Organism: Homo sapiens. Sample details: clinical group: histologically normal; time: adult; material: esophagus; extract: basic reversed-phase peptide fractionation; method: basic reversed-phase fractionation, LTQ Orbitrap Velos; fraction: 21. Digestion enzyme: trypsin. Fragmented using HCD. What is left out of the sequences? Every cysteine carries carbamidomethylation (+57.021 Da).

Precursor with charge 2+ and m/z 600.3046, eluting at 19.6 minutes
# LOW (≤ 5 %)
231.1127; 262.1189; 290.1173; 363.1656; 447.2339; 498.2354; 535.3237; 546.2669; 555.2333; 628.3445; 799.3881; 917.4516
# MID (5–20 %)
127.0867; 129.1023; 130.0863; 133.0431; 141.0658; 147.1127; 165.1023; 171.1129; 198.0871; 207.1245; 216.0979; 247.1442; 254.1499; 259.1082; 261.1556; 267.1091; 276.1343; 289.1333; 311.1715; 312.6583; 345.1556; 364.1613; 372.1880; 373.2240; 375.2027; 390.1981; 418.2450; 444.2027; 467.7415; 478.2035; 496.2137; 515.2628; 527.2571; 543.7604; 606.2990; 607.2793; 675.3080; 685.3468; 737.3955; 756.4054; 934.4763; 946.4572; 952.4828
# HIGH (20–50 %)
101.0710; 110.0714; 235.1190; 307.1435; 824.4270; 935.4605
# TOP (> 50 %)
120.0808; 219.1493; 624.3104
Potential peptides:
- VFQSLPHENK picked at isotope +1 (0.90)
PTMs: none
Formula: C54H83N15O16
Calculated mass: 1197.6142 Da
Bond coverage: 8 of 9
Protein: Cystatin-B (CSTB, P04080)
Protein positions: 69-78
Protein's organism: Homo sapiens
Peak assignments:
imm(Q)	101.07
imm(H)	110.07
imm(F)	120.08
y1-H2O	129.10
y1-NH3	130.09
y1	147.11
int. QS-H2O	198.09
int. PH-CO	207.12
int. QS	216.10
a2	219.15
int. PH	235.12
b2	247.14
y2	261.16
int. HE	267.11
int. FQ	276.13
y5^2	312.66
int. FQS-H2O	345.16
int. FQS	363.17
int. PHE	364.16
y3-H2O	372.19
b3	375.20
y3	390.20
y8-H2O^2	467.74
int. PHEN	478.20
y4	527.26
y5-H2O	606.30
y5-NH3	607.28
y5	624.31
y6	737.40
y7	824.43
y8-H2O	934.48
y8-NH3	935.46
y8	952.48